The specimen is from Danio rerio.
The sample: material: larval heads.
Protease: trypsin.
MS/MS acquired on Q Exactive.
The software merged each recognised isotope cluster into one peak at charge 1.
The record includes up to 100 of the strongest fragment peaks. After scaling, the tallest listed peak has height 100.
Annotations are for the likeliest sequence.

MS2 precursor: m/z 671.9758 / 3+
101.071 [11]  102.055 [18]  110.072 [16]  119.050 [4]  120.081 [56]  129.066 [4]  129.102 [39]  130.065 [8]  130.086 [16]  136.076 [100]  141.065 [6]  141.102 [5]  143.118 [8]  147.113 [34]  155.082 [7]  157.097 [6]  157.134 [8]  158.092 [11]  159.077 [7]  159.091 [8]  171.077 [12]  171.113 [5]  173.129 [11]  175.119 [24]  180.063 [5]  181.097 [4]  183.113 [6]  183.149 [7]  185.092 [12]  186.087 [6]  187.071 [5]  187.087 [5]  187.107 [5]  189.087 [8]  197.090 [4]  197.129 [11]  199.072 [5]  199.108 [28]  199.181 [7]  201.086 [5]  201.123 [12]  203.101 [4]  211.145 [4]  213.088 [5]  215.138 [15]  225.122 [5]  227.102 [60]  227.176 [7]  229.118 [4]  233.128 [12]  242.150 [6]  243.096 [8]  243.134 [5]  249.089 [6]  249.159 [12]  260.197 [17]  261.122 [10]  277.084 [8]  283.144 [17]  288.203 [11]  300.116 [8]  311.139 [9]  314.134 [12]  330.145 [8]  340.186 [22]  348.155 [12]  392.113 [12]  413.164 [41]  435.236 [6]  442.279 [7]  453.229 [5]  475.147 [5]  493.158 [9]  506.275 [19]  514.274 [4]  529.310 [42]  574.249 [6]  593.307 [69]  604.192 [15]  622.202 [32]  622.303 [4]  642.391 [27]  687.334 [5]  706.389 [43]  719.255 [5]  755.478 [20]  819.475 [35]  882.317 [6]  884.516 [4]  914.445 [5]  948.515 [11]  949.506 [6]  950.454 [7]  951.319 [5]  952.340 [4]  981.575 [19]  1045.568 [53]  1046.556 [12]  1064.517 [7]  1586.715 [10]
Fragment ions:
  175.12 y1
  288.20 y2
  435.24 y3
  506.28 y4
  593.31 y5
  706.39 y6
  819.48 y7
  948.52 y8
  1045.57 y9
  277.08 b2
  392.11 b3
  493.16 b4
  622.20 b5
  719.26 b6
  882.32 b7
  158.09 y1-17
  442.28 y4-64
  529.31 y5-64
  642.39 y6-64
  755.48 y7-64
  884.52 y8-64
  981.58 y9-64
  213.09 b2-64
  475.15 b4-18
  604.19 b5-18
  249.09 a2
  314.13 internal SPE
  330.15 internal PYS-18
  340.19 internal PEL
  348.16 internal PYS
  574.25 internal PYSPE
  687.33 internal PYSPEL
  102.06 immonium E
  136.08 immonium Y
Rank 1: M[+15.9949]EDTEPYSPELLSAM[+15.9949]IR
Assignment confidence: confident
Modifications: oxidation on M1 and oxidation on M15
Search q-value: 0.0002
Precursor neutral mass: 2012.906 Da
Residues the ladder does not order: M1-E2